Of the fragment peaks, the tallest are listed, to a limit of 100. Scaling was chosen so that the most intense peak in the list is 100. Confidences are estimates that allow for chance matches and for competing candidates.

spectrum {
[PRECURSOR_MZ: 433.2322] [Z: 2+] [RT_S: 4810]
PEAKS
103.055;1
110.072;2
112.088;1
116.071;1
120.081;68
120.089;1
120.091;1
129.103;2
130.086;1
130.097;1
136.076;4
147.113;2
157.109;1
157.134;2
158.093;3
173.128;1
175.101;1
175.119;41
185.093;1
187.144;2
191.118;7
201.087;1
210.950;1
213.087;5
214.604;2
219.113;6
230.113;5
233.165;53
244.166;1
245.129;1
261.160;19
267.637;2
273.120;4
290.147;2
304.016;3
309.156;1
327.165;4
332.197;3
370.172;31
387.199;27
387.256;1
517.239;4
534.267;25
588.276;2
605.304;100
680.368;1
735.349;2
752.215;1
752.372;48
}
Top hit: IFAFPDR
Estimated confidence: 99%
Intensity explained: 91%
Bonds covered: 6 of 6
Organism: Helicobacter cinaedi
Measured neutral mass: 864.450 Da
Order taken from the database: none
Peak labels:
mz,ion
175.12,y1
290.15,y2
387.20,y3
534.27,y4
267.64,y4(2+)
605.30,y5
752.37,y6
261.16,b2
332.20,b3
157.11,y1-H2O
158.09,y1-NH3
273.12,y2-NH3
370.17,y3-NH3
517.24,y4-NH3
588.28,y5-NH3
735.35,y6-NH3
233.17,a2
185.09,int(PD-CO)
191.12,int(FA-CO)
213.09,int(PD)
219.11,int(FA)
245.13,int(FP)
112.09,immonium R-NH3
120.08,immonium F

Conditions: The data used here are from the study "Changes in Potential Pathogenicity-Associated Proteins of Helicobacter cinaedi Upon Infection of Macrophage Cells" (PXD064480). The biological material was derived from Helicobacter cinaedi CCUG 18818 = ATCC BAA-847. Sample details: strain: ATCC BAA-847. Proteolytic enzyme: trypsin. Analysis was carried out on Q Exactive HF.